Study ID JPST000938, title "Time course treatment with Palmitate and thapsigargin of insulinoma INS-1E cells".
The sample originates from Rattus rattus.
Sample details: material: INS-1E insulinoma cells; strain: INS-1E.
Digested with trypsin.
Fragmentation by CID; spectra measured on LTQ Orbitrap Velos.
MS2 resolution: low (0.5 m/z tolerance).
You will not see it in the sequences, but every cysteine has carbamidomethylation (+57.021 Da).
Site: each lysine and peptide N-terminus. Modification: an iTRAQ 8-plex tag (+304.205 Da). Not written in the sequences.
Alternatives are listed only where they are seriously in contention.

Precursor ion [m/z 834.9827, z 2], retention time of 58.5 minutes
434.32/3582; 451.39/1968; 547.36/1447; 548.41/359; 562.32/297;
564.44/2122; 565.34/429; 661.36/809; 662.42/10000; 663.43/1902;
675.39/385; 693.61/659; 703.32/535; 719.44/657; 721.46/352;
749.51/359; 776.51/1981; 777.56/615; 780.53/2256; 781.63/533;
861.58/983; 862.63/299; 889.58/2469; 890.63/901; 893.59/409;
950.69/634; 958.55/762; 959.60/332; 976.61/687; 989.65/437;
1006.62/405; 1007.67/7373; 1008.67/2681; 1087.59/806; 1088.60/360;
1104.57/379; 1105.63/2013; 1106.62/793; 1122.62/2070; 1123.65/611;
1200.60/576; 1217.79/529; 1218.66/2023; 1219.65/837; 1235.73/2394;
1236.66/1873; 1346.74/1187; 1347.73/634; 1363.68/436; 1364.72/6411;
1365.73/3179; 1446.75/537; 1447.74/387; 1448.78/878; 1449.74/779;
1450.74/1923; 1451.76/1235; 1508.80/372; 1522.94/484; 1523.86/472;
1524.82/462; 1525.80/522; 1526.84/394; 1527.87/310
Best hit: ELDGGISELK
Chance of being right: 0.99
Formula: C59[13C]14H125N17[15N]2O24 | Share of listed intensity explained: 71% | Bond coverage: 9 of 9 | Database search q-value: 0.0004 | Measured neutral mass: 1667.951 Da
Annotation: 451.39 is y1, 564.44 is y2, 693.61 is y3, 780.53 is y4, 893.59 is y5, 950.69 is y6, 1007.67 is y7, 1122.62 is y8, 1235.73 is y9, 434.32 is b1, 547.36 is b2, 662.42 is b3, 719.44 is b4, 776.51 is b5, 889.58 is b6, 976.61 is b7, 1105.63 is b8, 1218.66 is b9, 675.39 is y3-H2O, 989.65 is y7-H2O, 1217.79 is y9-H2O, 958.55 is b7-H2O, 1087.59 is b8-H2O, 1200.60 is b9-H2O, 861.58 is a6, 548.41 is b2 isotope, 565.34 is y2 isotope, 663.43 is b3 isotope, 777.56 is b5 isotope, 781.63 is y4 isotope, 890.63 is b6 isotope, 1008.67 is y7 isotope, 1106.62 is b8 isotope, 1123.65 is y8 isotope, 1219.65 is b9 isotope, 1236.66 is y9 isotope